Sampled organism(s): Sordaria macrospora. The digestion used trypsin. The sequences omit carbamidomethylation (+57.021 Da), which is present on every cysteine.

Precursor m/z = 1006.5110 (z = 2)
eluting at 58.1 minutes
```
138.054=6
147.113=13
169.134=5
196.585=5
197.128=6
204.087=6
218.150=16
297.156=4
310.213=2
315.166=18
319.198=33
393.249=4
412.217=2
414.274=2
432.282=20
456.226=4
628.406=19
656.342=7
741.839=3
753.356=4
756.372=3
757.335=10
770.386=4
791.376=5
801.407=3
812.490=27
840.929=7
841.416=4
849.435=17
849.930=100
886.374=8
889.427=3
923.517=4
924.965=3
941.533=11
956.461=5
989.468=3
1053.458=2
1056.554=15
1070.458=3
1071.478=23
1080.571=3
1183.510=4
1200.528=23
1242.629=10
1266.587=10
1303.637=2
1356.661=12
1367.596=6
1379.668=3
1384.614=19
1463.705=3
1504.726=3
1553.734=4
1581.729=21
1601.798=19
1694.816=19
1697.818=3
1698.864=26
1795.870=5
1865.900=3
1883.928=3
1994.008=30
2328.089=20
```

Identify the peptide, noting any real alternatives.
KGEPPFNWDEPSPVLTAK 0.99

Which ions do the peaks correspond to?
319.198: y3
812.490: y8
1071.478: b9
1200.528: b10
432.282: y4
628.406: y6
1384.614: b12
315.166: b3
849.435: y15++
218.150: y2
1056.554: y10
147.113: y1
1356.661: y12
941.533: y9
1242.629: y11
656.342: b6
840.929: y15-NH3++
197.128: internal PV
1367.596: b12-NH3
169.134: internal PV-CO
956.461: b8
456.226: internal PPFN
753.356: b7-NH3
297.156: b3-H2O
923.517: y9-H2O
770.386: b7
1183.510: b10-NH3
1865.900: b17
1883.928: y17
889.427: b16-NH3++
414.274: y4-H2O
1053.458: b9-H2O
412.217: b4
310.213: internal PVL